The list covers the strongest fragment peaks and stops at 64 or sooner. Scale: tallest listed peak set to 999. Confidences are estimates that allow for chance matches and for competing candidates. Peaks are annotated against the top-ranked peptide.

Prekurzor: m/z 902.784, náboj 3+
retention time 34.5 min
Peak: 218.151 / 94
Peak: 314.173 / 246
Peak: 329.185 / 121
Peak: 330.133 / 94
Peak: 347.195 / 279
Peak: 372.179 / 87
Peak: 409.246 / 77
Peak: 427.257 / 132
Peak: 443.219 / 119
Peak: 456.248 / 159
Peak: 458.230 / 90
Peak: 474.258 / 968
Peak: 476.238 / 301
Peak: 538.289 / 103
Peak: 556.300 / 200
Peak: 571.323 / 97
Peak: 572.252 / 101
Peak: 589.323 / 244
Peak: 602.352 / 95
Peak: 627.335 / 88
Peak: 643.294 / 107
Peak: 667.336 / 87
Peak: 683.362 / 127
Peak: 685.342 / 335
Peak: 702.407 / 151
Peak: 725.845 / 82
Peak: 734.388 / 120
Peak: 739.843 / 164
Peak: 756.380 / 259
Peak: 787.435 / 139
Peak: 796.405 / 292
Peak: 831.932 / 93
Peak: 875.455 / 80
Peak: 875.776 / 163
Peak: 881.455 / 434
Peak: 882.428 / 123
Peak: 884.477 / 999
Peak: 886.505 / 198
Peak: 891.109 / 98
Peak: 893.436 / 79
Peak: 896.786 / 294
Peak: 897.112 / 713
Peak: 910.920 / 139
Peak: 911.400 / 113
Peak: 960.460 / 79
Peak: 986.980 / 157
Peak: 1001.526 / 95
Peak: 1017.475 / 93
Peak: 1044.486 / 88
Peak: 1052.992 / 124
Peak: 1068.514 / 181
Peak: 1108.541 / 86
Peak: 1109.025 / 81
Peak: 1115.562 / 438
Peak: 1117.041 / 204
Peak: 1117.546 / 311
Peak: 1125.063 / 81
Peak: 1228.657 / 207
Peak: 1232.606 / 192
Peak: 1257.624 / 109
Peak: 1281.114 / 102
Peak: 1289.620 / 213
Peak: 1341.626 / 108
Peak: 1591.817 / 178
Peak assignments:
- 474.258: y4
- 602.352: y5
- 787.435: y7
- 886.505: y8
- 1001.526: y9
- 1115.562: y10
- 1228.657: y11
- 683.362: y12^2
- 1591.817: y14
- 796.405: y14^2
- 831.932: y15^2
- 986.980: y17^2
- 1068.514: y18^2
- 1125.063: y19^2
- 1232.606: y22^2
- 1289.620: y23^2
- 571.323: b6
- 734.388: b7
- 1044.486: b9
- 1341.626: b12
- 739.843: b13^2
- 910.920: b16^2
- 960.460: b17^2
- 1017.475: b18^2
- 1052.992: b19^2
- 1117.041: b20^2
- 456.248: y4-18
- 1257.624: y23-64^2
- 1281.114: y23-17^2
- 1108.541: b20-17^2
- 896.786: parent-18^3
- 897.112: parent-17^3
- 329.185: internal-GGTL
- 1117.546: b20^2 13C
Peptide: KNGGTLYYM(+15.99)APEHLNDVNAKPTEK - 0.99
Intensity explained: 55%
Backbone bonds with an ion: 16 of 23
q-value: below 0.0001
Protein match: Receptor-interacting serine/threonine-protein kinase 1 (RIPK1, Q13546)
Protein's organism: Homo sapiens
Precursor neutral mass: 2705.330 Da
Residues the ladder does not order: G3-T5, Y8-M9, P11-E12, P21-K24

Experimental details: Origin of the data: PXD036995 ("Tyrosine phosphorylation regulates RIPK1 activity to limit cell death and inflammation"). Sample species: Homo sapiens. Conditions of this sample: strain: HEK293T; material: cells; genotype: overexpression of Flag-tagged human RIPK1; treatment: anti-Flag pull-down of Flag-RIPK1; extract: anti-Flag immunoprecipitate, in-gel tryptic digest. Digestion protease: trypsin. Mass spectrometer Orbitrap Fusion, fragmentation HCD.